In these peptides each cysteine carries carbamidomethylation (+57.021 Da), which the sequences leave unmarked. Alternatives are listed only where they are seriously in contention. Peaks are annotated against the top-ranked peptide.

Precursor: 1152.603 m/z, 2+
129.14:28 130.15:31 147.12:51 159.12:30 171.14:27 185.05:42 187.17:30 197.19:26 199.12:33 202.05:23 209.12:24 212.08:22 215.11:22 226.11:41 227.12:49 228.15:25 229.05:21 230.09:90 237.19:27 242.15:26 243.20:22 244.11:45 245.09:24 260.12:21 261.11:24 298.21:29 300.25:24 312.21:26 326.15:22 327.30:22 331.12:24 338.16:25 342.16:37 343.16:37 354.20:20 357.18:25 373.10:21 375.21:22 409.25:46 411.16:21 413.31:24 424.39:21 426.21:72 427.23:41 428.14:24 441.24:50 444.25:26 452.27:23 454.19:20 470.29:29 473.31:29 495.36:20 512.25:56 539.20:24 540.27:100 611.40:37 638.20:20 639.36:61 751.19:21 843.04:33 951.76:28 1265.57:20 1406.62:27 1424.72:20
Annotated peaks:
147.12,y1
260.12,y2
331.12,y3
473.31,y5
199.12,b2
540.27,b5
639.36,b6
843.04,b17++
129.14,y1-H2O
242.15,y2-H2O
171.14,a2
375.21,a4
512.25,a5
611.40,a6
Best hit: VVGFHVLGPNAGEVTQGFAAALK plus a sodium ion in place of a proton (+21.982 Da), site not determined
Confidence in the match: 40%
Observed mass: 2303.191 Da

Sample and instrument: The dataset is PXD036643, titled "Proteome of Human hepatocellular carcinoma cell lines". Taxon: Homo sapiens. Experimental condition: run type: fraction series; strain: HCCLM3; material: cultured cells; health: hepatocellular carcinoma; medium: DMEM with 10% fetal bovine serum; extract: whole-cell lysate tryptic peptides, high-pH reversed-phase fractionated; fraction: 1. Protein digestion was performed with trypsin. Acquired on Q Exactive HF with HCD. The fragment scans are low resolution (about ±0.5 m/z).